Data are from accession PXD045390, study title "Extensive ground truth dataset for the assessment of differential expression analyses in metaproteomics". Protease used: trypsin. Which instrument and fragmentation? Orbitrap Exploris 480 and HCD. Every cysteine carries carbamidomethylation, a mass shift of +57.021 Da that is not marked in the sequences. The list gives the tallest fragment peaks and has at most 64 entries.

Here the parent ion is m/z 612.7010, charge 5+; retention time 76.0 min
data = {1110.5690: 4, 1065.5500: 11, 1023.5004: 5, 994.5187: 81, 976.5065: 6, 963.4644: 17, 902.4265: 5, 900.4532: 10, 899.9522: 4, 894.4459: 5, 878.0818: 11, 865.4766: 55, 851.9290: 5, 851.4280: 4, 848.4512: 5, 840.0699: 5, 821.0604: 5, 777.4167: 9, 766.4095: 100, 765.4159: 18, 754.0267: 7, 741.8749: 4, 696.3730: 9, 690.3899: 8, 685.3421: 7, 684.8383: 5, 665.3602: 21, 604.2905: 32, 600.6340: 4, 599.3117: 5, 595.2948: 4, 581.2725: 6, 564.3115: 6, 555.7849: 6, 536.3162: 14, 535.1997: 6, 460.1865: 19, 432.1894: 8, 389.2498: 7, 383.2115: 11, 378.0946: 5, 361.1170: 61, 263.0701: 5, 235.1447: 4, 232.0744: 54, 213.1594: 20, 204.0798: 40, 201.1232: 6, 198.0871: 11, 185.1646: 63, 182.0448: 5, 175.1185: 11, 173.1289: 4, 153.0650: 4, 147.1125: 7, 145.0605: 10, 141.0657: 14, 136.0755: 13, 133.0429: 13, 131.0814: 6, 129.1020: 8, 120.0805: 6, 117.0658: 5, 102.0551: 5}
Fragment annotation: {"y1": 175.1185, "y6": 765.4159, "y6(2+)": 383.2115, "y19(3+)": 754.0267, "y23(3+)": 878.0818, "b2": 213.1594, "a2": 185.1646, "immonium E": 102.0551}
Sequences that fit:
* IVGSAN[Deamidated]GSLDVSRPHSGWSEQEPAHWVR - long shot
* IVGSANGSLDVSRPHSGWSEQ[Deamidated]EPAHWVR - long shot
* IVGSANGSLDVSRPHSGWSEQEPAHWVR isolated at M+1 - long shot